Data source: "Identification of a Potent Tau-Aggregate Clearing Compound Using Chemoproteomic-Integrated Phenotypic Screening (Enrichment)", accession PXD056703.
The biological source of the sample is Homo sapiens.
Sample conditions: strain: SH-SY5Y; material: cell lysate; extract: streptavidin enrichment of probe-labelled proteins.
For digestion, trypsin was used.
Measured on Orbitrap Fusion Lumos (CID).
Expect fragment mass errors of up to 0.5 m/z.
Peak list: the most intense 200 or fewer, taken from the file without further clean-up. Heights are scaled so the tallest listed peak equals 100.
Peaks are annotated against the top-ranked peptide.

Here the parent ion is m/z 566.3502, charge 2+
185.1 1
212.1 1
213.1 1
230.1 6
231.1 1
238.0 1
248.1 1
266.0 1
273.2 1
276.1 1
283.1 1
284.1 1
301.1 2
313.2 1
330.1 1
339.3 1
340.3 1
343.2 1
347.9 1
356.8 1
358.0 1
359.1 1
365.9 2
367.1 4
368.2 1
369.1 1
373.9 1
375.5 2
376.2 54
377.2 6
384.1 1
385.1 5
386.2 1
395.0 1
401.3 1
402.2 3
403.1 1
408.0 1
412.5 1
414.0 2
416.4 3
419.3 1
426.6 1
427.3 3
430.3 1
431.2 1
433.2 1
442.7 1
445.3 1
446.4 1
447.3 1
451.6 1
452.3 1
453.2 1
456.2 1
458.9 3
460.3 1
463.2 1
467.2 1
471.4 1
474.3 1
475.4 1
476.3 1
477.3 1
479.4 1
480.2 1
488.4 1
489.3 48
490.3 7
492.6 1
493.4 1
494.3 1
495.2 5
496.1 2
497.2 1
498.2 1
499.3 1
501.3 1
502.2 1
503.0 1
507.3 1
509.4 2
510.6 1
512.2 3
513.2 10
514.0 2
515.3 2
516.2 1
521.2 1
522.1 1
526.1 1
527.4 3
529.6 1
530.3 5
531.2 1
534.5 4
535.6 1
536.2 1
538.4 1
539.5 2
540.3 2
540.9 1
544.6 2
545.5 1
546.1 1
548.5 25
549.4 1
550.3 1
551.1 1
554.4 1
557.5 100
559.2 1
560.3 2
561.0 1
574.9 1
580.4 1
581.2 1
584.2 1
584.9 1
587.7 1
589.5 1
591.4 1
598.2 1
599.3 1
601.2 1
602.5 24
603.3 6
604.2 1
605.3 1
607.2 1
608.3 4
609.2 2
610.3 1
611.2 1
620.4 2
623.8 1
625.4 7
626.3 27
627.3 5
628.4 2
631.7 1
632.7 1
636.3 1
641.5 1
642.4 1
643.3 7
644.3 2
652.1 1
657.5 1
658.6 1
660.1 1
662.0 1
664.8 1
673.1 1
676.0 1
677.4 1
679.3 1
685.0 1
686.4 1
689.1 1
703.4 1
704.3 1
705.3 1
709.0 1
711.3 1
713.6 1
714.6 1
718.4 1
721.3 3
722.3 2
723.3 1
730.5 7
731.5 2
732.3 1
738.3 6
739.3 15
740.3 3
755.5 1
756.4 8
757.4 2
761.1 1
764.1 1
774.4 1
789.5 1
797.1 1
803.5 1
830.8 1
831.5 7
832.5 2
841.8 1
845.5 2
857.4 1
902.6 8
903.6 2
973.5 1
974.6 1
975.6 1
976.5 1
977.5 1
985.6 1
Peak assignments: 376.2: y1; 489.3: y2; 602.5: y3; 730.5: y4; 365.9: y4^2; 831.5: y5; 416.4: y5^2; 902.6: y6; 230.1: b2; 402.2: b4; 530.3: b5; 643.3: b6; 756.4: b7; 385.1: b4-NH3; 512.2: b5-H2O; 513.2: b5-NH3; 625.4: b6-H2O; 626.3: b6-NH3; 738.3: b7-H2O; 739.3: b7-NH3; 557.5: precursor-H2O^2; 377.2: y1+i; 386.2: b4-NH3+i; 403.1: b4+i; 490.3: y2+i; 514.0: b5-NH3+i; 531.2: b5+i; 603.3: y3+i; 627.3: b6-NH3+i; 644.3: b6+i; 731.5: y4+i; 740.3: b7-NH3+i; 757.4: b7+i; 832.5: y5+i; 903.6: y6+i
Leading candidate: QTATQLLK[TMT6plex] - 0.99
Molecular formula: C47[13C]4H91N12[15N]O15; Monoisotopic mass: 1130.6862 Da; Mass error: -0.3 ppm; Intensity explained: 70%; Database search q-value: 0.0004; Protein: Large ribosomal subunit protein eL8 (RPL7A, P62424); Residues: 90-97; Taxon: Homo sapiens; Stretches of unproven order: Q1-T2